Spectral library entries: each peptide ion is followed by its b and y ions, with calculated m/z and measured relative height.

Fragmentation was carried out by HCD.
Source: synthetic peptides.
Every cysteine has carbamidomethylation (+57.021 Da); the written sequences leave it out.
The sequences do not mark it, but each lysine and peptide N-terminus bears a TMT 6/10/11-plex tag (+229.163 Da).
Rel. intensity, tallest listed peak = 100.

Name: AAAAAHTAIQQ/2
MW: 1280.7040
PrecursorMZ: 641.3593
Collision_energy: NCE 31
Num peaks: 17
147.076 10 y1
275.135 16 y2
301.207 3 b1
361.711 23 b6 2+
388.219 4 y3
412.235 54 b7 2+
443.282 3 b3
447.753 100 b8 2+
459.256 2 y4
504.295 51 b9 2+
514.319 8 b4
568.325 43 b10 2+
585.356 27 b5
722.415 13 b6
823.462 8 b7
894.500 14 b8
1007.584 16 b9

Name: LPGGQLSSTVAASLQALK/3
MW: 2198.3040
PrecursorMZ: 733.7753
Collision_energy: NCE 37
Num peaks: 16
343.254 42 b1
376.276 100 y1
489.360 75 y2
554.350 9 b4
560.397 74 y3
682.409 67 b5
688.456 80 y4
795.493 30 b6
801.540 19 y5
882.525 19 b7
888.572 23 y6
959.609 16 y7
969.557 7 b8
1030.646 14 y8
1070.604 19 b9
1169.673 10 b10

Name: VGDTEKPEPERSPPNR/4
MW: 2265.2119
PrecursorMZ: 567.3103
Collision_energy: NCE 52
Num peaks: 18
175.119 84 y1
242.137 3 y4 2+
289.162 5 y2
329.239 26 b1
363.704 7 y6 2+
386.215 22 y3
386.260 23 b2
428.225 2 y7 2+
476.752 16 y8 2+
483.267 63 y4
501.287 100 b3
544.821 31 b6 2+
566.314 3 b11 3+
570.299 36 y5
589.799 6 y10 2+
602.335 24 b4
657.869 9 b8 2+
731.377 23 b5

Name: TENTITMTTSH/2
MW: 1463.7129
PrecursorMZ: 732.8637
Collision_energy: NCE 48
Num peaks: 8
156.077 100 y1
243.109 19 y2
331.218 15 b1
460.260 21 b2
574.303 34 b3
675.351 53 b4
788.435 16 b5
889.483 9 b6

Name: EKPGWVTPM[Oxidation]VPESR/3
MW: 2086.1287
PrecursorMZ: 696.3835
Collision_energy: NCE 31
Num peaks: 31
175.119 12 y1
262.151 69 y2
358.739 25 b2 2+
359.213 6 b1
407.265 3 b3 2+
416.205 20 y7 2+
435.776 9 b4 2+
466.729 5 y8 2+
488.246 18 y4
528.816 45 b5 2+
578.350 72 b6 2+
587.315 6 y5
628.874 100 b7 2+
677.400 6 b8 2+
716.471 9 b2
734.350 2 y6
750.918 18 b9 2+
800.452 23 b10 2+
831.403 36 y7
864.969 7 y13 2+
870.545 2 b4
913.500 17 b12 2+
932.451 20 y8
957.016 4 b13 2+
1031.519 9 y9
1056.624 6 b5
1155.693 10 b6
1217.598 2 y10
1256.740 16 b7
1274.620 1 y11
1371.673 8 y12

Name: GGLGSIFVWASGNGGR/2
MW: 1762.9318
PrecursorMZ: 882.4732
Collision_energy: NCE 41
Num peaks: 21
175.119 58 y1
232.140 9 y2
287.192 27 b1
289.162 11 y3
344.213 55 b2
403.205 15 y4
457.297 26 b3
460.226 12 y5
514.319 32 b4
547.258 26 y6
601.351 100 b5
618.295 16 y7
714.435 81 b6
804.375 31 y8
861.503 89 b7
903.443 18 y9
960.572 51 b8
1050.512 21 y10
1146.651 11 b9
1250.628 8 y12
1307.649 19 y13